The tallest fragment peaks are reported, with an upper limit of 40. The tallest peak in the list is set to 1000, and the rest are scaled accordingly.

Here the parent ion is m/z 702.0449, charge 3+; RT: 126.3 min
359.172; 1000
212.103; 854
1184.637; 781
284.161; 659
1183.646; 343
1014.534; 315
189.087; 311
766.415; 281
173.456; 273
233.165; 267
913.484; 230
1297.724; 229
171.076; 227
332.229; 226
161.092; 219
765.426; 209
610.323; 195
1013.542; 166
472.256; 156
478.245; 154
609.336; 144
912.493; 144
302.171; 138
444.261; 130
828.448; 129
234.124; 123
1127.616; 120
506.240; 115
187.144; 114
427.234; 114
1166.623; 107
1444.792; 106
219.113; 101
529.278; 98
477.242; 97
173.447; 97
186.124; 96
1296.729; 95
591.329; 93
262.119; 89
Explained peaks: 332.229 = y3 +GKK, 610.323 = y5 +YN[Deamidated], 766.415 = y7 +GV, 913.484 = y8 +F, 1014.534 = y9 +T, 1127.616 = y10 +L, 1184.637 = y11 +G, 1297.724 = y12 +I, 1444.792 = y13 +F, 828.448 = y15(2+) +PN, 189.087 = b2 +ST, 302.171 = b3 +I, 1166.623 = y11-H2O, 171.076 = b2-H2O, 284.161 = b3-H2O, 161.092 = a2, 186.124 = GK internal, 212.103 = PN internal, 234.124 = NF-CO internal, 262.119 = NF internal, 359.172 = FPN internal, 472.256 = IFPN internal, 506.240 = FPNF internal, 529.278 = PNFIG internal
Plausible peptides:
1. STIFPNFIGLTFGVYN[Deamidated]GKK (highly likely, 90%)
Modified residues: deamidation on N16; Theoretical neutral mass: 2103.1041 Da; Precursor mass error: +4.2 ppm; Matched intensity: 73%; Bonds covered: 12 of 18; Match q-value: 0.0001; Measured neutral mass: 2103.113 Da

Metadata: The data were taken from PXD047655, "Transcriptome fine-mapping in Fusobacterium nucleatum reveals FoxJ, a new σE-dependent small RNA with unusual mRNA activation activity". The sample originates from Fusobacterium nucleatum subsp. nucleatum ATCC 23726. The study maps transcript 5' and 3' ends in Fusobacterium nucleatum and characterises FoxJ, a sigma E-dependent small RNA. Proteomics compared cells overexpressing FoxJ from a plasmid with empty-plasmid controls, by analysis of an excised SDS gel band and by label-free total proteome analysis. Conditions of this sample: strain: ATCC 23726; material: cells; genome: NZ_CP028109.1. Digestion enzyme: trypsin. Spectra were acquired by HCD fragmentation; the instrument was Orbitrap Fusion.